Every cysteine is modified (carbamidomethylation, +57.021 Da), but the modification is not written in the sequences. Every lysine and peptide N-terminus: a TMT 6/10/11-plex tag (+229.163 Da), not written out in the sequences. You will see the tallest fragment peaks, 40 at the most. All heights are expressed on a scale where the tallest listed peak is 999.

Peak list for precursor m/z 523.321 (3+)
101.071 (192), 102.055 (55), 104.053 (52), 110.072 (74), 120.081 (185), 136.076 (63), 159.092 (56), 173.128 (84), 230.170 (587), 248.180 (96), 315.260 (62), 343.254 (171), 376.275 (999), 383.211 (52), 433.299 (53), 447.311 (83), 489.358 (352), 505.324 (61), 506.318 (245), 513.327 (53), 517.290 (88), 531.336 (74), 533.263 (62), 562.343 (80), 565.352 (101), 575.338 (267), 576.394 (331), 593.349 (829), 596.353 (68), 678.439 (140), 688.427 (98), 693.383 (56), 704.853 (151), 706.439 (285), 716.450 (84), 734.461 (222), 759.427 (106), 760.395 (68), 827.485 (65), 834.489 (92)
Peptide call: LYSIQGTSLK (prob. 0.99)
Mods: only the fixed ones; Formula: C66[13C]8H124N14[15N]2O20; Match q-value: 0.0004; Protein: WD repeat-containing protein 1 (WDR1, O93277); Location: 473-482; Order taken from the database: G6-T7
Fragment assignments:
immonium Q: 101.07
immonium Y: 136.08
whole tag: 230.17
a1: 315.26
b1: 343.25
y1: 376.28
y2: 489.36
b2: 506.32
a3: 565.35
b3-H2O: 575.34
y3: 576.39
b3: 593.35
a4: 678.44
b4-H2O: 688.43
b4: 706.44
y5-H2O: 716.45
y5: 734.46
b5: 834.49

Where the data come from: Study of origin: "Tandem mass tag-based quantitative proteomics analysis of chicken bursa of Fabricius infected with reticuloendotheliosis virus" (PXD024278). Species: Gallus gallus. Conditions of this sample: strain: specific-pathogen-free chicken; material: bursa of Fabricius; fraction: 5. Proteolysis was carried out with trypsin. Instrument used: Q Exactive Plus. Fragmentation used: HCD.